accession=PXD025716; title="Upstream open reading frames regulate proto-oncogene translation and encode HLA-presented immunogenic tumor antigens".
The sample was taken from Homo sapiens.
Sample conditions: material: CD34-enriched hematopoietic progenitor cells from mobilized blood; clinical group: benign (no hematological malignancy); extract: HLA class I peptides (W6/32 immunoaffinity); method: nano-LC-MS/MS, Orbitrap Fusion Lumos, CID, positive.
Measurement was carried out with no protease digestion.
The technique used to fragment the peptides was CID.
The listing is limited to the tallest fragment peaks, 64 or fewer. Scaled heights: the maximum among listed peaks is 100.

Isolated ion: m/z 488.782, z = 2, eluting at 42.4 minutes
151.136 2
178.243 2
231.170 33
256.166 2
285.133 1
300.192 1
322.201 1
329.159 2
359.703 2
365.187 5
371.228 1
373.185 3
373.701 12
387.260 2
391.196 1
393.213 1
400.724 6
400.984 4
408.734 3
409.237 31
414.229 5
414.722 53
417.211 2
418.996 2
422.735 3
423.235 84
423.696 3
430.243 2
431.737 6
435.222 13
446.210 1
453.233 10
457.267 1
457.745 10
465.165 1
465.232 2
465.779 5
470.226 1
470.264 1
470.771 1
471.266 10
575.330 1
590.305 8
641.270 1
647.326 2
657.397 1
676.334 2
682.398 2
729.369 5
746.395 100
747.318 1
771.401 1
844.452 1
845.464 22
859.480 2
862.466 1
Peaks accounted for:
y2+: 231.170
VGV internal: 256.166
b7-NH3++: 365.187
b7++: 373.701
y4+: 387.260
b8-H2O++: 414.229
b8-NH3++: 414.722
b8++: 423.235
b5+: 590.305
b6+: 647.326
y7+: 657.397
b7-NH3+: 729.369
b7+: 746.395
b8+: 845.464
Putative peptide: YRGNVGVVL, almost certain
Mods: none
Matched intensity: 69%
Measured neutral mass: 975.549 Da